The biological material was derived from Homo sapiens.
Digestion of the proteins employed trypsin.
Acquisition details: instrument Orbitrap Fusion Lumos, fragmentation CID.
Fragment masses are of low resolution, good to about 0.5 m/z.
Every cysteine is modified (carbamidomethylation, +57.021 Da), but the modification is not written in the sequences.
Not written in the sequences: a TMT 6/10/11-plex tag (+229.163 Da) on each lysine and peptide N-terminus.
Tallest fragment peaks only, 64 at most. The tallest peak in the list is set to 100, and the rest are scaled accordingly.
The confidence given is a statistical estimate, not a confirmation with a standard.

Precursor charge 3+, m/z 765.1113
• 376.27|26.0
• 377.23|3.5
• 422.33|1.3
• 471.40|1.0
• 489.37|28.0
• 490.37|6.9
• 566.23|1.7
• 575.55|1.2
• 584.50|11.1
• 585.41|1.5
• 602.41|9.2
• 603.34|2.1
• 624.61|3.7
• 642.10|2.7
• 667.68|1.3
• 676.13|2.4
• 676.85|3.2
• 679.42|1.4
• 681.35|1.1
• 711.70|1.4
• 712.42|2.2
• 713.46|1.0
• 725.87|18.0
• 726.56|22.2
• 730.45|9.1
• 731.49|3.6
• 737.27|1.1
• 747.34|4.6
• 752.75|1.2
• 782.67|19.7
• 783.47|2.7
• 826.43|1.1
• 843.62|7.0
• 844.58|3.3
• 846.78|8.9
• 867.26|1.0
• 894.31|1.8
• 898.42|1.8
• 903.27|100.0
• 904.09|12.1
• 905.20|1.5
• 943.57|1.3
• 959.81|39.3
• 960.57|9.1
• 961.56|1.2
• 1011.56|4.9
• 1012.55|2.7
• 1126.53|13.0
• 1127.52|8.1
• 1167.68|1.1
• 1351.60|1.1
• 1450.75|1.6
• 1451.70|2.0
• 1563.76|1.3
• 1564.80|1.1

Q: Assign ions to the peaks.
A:
- 376.27: y1
- 489.37: y2
- 602.41: y3
- 730.45: y4
- 843.62: y5
- 584.50: y8^2
- 642.10: y9^2
- 783.47: b5
- 898.42: b6
- 1011.56: b7
- 1126.53: b8
- 1450.75: b11
- 725.87: b11^2
- 782.67: b12^2
- 846.78: b13^2
- 903.27: b14^2
- 959.81: b15^2
- 712.42: y4-H2O
- 377.23: y1 13C
- 490.37: y2 13C
- 713.46: y4-H2O 13C
- 731.49: y4 13C
- 844.58: y5 13C
- 1012.55: b7 13C
- 1127.52: b8 13C

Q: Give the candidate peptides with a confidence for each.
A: YYAVGDIDPQVIQLLK
Confidence: 99%

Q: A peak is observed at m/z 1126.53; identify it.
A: The identity of the m/z 1126.53 peak is b8: the first 8 residues (YYAVGDID), charge 1+.

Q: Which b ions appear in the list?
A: b5, b6, b7, b8, b11, b12, b13, b14 and b15.